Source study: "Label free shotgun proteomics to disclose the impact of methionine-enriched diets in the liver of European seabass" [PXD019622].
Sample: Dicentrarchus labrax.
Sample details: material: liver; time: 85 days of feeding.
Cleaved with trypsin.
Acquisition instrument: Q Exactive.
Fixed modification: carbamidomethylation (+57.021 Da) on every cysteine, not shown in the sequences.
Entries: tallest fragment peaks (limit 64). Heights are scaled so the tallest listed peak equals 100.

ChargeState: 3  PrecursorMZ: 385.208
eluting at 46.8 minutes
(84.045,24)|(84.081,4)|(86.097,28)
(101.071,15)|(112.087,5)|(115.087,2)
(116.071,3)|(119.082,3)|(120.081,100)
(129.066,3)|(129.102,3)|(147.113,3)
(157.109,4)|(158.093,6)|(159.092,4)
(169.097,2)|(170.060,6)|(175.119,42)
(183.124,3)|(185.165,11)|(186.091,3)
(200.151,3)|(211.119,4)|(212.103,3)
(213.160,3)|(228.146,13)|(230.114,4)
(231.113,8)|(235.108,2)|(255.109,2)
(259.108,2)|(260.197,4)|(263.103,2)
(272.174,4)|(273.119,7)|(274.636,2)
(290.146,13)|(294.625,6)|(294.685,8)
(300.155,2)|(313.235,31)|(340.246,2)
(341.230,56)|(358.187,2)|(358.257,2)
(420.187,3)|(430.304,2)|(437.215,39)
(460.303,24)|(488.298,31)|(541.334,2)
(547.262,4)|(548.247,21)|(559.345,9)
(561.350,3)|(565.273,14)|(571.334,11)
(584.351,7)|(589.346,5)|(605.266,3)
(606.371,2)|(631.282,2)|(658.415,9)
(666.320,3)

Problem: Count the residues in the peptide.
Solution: 9 residues.

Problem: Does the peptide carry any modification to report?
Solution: No modifications to list.

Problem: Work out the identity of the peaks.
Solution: 84.045 [immonium Q-NH3], 86.097 [immonium L/I], 101.071 [immonium Q], 112.087 [immonium R-NH3], 120.081 [immonium F], 157.109 [y1-H2O+], 158.093 [y1-NH3+], 175.119 [y1+], 200.151 [a2+], 211.119 [b2-NH3+], 212.103 [int. TQ-H2O], 228.146 [b2+], 230.114 [int. TQ], 235.108 [int. FD-CO], 263.103 [int. FD], 273.119 [y2-NH3+], 290.146 [y2+], 313.235 [a3+], 341.230 [b3+], 420.187 [y3-NH3+], 437.215 [y3+], 460.303 [a4+], 488.298 [b4+], 547.262 [y4-H2O+], 548.247 [y4-NH3+], 561.350 [a5+], 565.273 [y4+], 571.334 [b5-H2O+], 589.346 [b5+], 666.320 [y5+]

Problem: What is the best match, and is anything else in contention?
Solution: RAIFTQFDR
P(correct): 99%

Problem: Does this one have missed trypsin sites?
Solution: 1 in total, after R1.